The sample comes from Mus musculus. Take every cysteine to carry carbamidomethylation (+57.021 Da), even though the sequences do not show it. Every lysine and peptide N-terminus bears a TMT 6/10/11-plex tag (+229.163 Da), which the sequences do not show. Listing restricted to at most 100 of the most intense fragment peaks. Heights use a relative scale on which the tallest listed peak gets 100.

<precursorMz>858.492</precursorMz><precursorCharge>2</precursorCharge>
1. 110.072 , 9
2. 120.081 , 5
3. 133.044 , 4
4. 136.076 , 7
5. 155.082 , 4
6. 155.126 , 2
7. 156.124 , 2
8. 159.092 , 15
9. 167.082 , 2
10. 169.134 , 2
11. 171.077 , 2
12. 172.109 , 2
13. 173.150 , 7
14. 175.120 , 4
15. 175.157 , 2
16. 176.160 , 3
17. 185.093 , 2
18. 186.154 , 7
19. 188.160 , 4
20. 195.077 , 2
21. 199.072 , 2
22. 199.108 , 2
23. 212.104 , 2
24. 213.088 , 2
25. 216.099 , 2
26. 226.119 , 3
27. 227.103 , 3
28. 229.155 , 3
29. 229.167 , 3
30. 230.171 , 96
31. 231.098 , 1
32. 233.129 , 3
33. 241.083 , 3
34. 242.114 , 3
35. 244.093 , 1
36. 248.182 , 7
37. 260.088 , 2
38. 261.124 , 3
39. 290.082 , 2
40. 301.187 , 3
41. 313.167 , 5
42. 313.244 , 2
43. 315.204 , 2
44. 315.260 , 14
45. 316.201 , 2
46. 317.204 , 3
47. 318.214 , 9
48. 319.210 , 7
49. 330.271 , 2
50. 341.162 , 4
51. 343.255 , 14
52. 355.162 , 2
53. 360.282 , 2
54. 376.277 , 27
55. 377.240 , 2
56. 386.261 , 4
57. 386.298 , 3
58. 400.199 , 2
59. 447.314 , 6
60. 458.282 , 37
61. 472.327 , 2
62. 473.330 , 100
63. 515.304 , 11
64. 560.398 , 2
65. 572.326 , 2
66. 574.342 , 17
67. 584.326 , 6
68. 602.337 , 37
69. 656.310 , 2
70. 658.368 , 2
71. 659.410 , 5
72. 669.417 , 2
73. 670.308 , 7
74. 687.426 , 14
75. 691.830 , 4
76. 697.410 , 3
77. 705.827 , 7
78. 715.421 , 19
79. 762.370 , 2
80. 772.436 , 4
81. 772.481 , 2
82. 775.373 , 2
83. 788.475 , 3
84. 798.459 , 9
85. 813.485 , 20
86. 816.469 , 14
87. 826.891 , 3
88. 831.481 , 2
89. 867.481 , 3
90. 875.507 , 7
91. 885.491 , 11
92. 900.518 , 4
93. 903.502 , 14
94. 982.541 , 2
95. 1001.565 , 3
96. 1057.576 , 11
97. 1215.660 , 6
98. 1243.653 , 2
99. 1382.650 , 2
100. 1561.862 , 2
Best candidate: LN(deam)GSITSPGWPK, 99%
Calculated mass: 1714.9660 Da
Backbone bonds with an ion: 10 of 11
Organism: Mus musculus
Matched peaks:
- y2, 473.330
- tag ion, 230.171
- b4, 602.337
- b2, 458.282
- y1, 376.277
- y5, 813.485
- b5, 715.421
- a4, 574.342
- imm(W), 159.092
- b1, 343.255
- b7, 903.502
- a1, 315.260
- a5, 687.426
- b6, 816.469
- b9, 1057.576
- b3, 515.304
- b7-H2O, 885.491
- b6-H2O, 798.459
- a7, 875.507
- a10, 1215.660
- b4-H2O, 584.326
- y3, 659.410
- PG internal, 155.082
- PGW internal, 341.162
- y6, 900.518
- b5-H2O, 697.410
- y7, 1001.565
- a6, 788.475
- SPG internal, 242.114
- SP internal, 185.093
- b10, 1243.653
- SP-H2O internal, 167.082
- N(deam)GS internal, 260.088
- b8-H2O, 982.541